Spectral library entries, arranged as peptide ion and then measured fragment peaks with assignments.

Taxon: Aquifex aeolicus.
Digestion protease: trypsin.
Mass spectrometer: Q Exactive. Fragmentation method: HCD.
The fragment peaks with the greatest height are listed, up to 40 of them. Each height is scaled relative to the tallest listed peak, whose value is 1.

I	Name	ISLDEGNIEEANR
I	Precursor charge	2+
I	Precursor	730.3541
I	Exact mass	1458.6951
m/z        Rel. Int.  ion
--------------------------------
173.128    0.387      a2
175.119    0.112      y1
183.113    0.122      b2-18
201.123    0.521      b2
229.118    0.138      internal LD
245.077    0.134      internal DE
289.161    0.111      y2
296.196    0.156      b3-18
302.097    0.061      internal DEG
316.150    0.194      internal SLD
358.161    0.073      internal LDE
360.198    0.227      y3
381.123    0.143
399.133    0.081
427.179    0.060
429.235    0.122      b4
445.192    0.099      internal SLDE
470.207    0.080
484.205    0.057
489.241    0.304      y4
498.204    0.059
549.279    0.161
600.276    0.059      y5-18
601.261    0.045      y5-17
618.284    0.710      y5
712.331    0.052
845.410    0.245      y7
885.408    0.065      y8-17
888.442    0.055
893.410    0.103
902.432    1.000      y8
964.449    0.200
1013.461   0.097      y9-18
1031.475   0.604      y9
1129.481   0.073      y10-17
1146.501   0.979      y10
1259.585   0.321      y11
1328.601   0.045      y12-18
1329.606   0.047      y12-18 M+1
1346.618   0.387      y12
//
Match probability: 0.99

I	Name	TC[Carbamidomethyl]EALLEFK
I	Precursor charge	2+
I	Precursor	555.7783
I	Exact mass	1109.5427
m/z        Rel. Int.  ion
--------------------------------
169.060    0.094
171.076    0.138
175.118    0.166
186.087    0.303
212.102    0.101
213.086    0.160
227.049    0.183
233.128    0.659
233.164    0.269
234.090    0.211      a2
243.134    0.092      internal LE
258.145    0.109
261.123    0.275
262.085    0.531      b2
290.081    0.097      internal C[Carbamidomethyl]E
294.181    0.493      y2
300.119    0.090
314.171    0.138      internal EAL
361.118    0.121      internal C[Carbamidomethyl]EA
405.214    0.198      y3-18
423.226    0.197      y3
427.253    0.107      internal EALL
442.241    0.153
536.308    0.334      y4
549.316    0.168
600.335    0.282
649.392    0.245      y5
664.346    0.109
687.369    0.259
720.430    0.540      y6
761.395    0.551
831.463    0.201      y7-18
832.443    0.153      y7-17
849.469    1.000      y7
850.449    0.679
851.442    0.189
881.469    0.112
1009.505   0.171      y8
1013.491   0.316
1014.511   0.188
//
Match probability: 0.99